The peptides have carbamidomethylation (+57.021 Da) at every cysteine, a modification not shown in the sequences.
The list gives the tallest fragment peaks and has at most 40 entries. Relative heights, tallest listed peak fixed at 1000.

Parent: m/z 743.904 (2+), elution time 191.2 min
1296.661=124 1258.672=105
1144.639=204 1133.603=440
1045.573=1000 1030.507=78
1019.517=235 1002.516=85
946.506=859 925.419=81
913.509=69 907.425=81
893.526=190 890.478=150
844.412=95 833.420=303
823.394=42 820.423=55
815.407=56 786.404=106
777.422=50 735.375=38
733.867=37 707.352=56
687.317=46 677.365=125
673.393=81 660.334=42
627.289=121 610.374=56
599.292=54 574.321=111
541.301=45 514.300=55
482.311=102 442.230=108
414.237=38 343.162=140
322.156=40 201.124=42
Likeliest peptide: DLNVVLCVGEQLK
Confidence: 0.99
Other possibilities: none found
Modifications: only the fixed ones; Molecular formula: C64H111N17O21S; Share of listed intensity explained: 52%; Backbone bonds with an ion: 6 of 12; Protein's organism: Toxoplasma gondii; Neutral mass: 1485.793 Da; Order not shown by the fragments: D1-N3, G9-K13
Peak annotations:
201.124: a2
343.162: b3
414.237: a4
442.230: b4
541.301: b5
574.321: y5
673.393: y6
815.407: y7-H2O
833.420: y7
946.506: y8
1045.573: y9
1144.639: y10

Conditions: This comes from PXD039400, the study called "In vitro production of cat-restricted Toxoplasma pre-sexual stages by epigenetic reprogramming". Organisms in this study: Homo sapiens and Toxoplasma gondii RH. Proteins were cut into peptides with trypsin. Tandem mass spectra were obtained on Q Exactive HF.